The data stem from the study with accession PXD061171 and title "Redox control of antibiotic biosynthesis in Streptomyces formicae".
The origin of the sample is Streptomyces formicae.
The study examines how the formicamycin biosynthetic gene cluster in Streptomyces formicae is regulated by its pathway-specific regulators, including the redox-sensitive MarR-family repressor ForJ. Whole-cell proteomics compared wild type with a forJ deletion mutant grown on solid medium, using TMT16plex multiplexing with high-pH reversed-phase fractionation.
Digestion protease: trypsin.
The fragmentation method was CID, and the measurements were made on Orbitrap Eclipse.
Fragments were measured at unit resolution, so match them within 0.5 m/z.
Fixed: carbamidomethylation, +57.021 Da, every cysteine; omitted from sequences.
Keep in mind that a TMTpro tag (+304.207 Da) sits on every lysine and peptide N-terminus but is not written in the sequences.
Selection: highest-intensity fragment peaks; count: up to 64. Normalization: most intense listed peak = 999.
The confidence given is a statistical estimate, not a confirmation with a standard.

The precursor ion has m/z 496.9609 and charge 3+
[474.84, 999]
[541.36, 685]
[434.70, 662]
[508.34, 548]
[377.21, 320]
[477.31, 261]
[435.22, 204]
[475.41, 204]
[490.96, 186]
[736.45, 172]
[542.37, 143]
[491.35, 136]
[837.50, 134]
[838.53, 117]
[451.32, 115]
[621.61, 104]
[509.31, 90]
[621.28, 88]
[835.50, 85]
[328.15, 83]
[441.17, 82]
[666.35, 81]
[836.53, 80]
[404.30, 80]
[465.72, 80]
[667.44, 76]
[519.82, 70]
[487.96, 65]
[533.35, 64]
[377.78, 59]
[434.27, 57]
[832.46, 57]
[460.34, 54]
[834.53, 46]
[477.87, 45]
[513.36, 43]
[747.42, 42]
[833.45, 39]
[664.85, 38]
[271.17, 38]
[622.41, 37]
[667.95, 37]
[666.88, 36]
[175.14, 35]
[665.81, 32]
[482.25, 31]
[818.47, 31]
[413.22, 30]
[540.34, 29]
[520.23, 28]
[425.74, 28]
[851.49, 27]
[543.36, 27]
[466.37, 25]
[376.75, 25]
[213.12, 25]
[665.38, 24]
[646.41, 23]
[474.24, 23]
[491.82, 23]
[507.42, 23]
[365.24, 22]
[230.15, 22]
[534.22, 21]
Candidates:
- VHPDDLGK	99%
PTMs: only the fixed ones
Calculated monoisotopic mass: 1487.8593 Da
Backbone bonds with an ion: 7 of 7
Source protein: RNA-binding protein KhpA (khpA, A0A291QH37)
Residues: 37-44
Species: Streptomyces formicae
Peak assignments: b4 2+ (377.21); b1 (404.30); y1-NH3 (434.27); b5 2+ (434.70); y1 (451.32); y6-H2O 2+ (465.72); y6 2+ (474.84); prec-H2O 3+ (490.96); y2 (508.34); y2 isotope (509.31); a2 (513.36); b7 2+ (519.82); b2 (541.36); b2 isotope (542.37); y3 (621.28); y4 (736.45); y5 (851.49)